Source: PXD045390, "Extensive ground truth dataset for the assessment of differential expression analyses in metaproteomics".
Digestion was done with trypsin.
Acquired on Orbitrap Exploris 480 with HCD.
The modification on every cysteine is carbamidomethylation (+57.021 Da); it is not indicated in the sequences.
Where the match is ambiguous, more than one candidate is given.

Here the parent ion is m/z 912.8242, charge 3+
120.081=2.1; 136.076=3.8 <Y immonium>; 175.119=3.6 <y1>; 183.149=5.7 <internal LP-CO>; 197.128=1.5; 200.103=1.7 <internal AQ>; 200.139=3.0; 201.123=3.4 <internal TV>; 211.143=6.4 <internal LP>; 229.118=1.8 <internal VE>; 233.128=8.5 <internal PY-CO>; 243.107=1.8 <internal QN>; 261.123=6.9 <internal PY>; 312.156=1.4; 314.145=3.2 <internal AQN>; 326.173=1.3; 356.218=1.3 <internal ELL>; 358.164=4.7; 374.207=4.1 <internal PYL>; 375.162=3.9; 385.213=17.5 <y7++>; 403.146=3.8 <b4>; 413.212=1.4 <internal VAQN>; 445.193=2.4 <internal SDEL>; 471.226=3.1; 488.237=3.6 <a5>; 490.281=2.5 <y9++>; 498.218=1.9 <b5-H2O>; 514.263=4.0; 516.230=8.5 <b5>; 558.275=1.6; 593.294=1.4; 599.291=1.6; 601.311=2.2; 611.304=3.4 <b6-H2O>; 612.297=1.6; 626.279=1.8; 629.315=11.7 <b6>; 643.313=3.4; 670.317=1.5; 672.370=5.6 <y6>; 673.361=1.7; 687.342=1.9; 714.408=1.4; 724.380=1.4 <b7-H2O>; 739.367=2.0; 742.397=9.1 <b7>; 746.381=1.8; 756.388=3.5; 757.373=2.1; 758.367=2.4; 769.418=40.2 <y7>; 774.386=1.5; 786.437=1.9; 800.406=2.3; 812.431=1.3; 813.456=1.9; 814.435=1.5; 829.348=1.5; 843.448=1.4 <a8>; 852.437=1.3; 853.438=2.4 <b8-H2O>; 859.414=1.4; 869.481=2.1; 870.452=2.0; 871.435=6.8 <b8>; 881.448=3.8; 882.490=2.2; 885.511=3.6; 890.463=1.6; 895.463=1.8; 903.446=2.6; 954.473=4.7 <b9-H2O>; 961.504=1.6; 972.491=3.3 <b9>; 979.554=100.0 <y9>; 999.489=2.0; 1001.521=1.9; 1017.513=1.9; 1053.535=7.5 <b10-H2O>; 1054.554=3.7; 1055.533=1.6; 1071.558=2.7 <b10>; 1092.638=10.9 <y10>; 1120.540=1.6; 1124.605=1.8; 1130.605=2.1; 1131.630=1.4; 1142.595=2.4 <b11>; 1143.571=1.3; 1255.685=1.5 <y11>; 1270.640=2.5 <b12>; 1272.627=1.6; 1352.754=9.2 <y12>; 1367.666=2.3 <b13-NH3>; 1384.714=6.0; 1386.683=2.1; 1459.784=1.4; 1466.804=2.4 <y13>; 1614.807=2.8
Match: ASDELLLETVAQNPYLPLPPTAVER
Match confidence: 99%
Modified residues: none; Elemental formula: C123H198N30O40; Calculated mass: 2735.4382 Da; Precursor mass error: +4.6 ppm; Explained intensity: 72%; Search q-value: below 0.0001; Observed mass: 2735.451 Da